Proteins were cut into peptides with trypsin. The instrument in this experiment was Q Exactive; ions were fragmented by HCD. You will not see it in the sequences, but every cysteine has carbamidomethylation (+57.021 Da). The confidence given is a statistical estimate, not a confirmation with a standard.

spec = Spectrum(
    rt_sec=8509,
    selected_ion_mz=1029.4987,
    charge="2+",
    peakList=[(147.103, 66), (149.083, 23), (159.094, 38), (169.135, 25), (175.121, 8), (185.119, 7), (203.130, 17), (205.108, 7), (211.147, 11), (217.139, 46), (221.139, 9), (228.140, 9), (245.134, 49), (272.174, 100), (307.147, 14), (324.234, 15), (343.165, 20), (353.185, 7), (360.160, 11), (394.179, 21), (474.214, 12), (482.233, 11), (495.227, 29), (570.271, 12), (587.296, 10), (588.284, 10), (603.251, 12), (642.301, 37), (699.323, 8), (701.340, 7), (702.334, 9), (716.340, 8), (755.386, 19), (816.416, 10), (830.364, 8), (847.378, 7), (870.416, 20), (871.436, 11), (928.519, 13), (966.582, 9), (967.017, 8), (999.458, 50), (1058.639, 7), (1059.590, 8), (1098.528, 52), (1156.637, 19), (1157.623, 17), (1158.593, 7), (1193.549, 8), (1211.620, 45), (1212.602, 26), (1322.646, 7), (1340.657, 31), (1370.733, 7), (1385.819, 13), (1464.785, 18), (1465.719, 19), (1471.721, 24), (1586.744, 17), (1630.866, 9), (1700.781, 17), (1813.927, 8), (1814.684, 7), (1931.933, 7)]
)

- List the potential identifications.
  * LMLNDMELVEDIFTSCK - 0.99

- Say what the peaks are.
  - 1098.528: y9+
- 999.458: y8+
- 245.134: b2+
- 217.139: a2+
- 1211.620: y10+
- 642.301: y5+
- 1340.657: y11+
- 495.227: y4+
- 394.179: y3+
- 870.416: y7+
- 343.165: int. LND
- 755.386: y6+
- 1586.744: y13+
- 1700.781: y14+
- 307.147: y2+
- 570.271: b5-NH3+
- 587.296: b5+
- 830.364: b7-NH3+
- 1322.646: y11-H2O+
- 847.378: b7+

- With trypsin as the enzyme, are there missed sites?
  No, none.

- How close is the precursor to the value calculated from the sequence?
  The calculated m/z equals 1029.4832; accordingly, the error equals +15.0 ppm.

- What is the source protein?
  26S proteasome non-ATPase regulatory subunit 2 (PSMD2, Q13200), residues 270 to 286.

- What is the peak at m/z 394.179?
  Peak m/z 394.179 -> y3+: the last 3 residues (SCK), charge 1+.